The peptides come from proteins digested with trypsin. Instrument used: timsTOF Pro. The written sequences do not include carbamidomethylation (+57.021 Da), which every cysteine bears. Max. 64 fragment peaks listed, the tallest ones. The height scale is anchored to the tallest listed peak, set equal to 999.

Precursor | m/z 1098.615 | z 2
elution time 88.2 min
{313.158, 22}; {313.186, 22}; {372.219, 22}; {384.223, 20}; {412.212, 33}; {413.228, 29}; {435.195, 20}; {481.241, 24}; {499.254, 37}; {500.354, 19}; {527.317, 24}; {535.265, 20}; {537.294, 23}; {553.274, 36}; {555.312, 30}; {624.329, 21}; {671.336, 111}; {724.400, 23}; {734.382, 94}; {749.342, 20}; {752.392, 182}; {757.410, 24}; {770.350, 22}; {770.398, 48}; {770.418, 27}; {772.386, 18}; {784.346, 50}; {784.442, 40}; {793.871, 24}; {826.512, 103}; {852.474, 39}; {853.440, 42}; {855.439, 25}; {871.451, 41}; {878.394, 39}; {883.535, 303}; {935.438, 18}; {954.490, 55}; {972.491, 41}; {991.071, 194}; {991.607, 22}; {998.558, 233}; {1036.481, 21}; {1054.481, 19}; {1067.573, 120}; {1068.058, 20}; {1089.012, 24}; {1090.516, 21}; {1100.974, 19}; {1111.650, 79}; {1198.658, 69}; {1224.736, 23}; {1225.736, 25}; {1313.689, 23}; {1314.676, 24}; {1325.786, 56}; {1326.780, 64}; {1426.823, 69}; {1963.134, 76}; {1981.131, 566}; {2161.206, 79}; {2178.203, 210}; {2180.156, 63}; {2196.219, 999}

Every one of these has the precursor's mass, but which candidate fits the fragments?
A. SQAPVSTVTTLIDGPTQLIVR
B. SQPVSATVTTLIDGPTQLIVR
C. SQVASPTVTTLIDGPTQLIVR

Choice B (SQPVSATVTTLIDGPTQLIVR). Matched b and y ions per candidate: 16 for A, 18 for B and 16 for C.

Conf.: 99%
Fragment annotation: y4 (500.35), y7 (826.51), y8 (883.54), y9 (998.56), y10 (1111.65), y11 (1224.74), y12 (1325.79), y13 (1426.82), y19 (1981.13), y19²⁺ (991.07), b4 (412.21), b5 (499.25), b7 (671.34), b8 (770.40), b9 (871.45), b10 (972.49), b12 (1198.66), b13 (1313.69), y19-H2O (1963.13), b5-H2O (481.24), b8-H2O (752.39), b9-H2O (853.44), b10-H2O (954.49), b11-H2O (1067.57), a4 (384.22), prec (2196.22), int. PVSATV (555.31), y11 isotope (1225.74), y12 isotope (1326.78)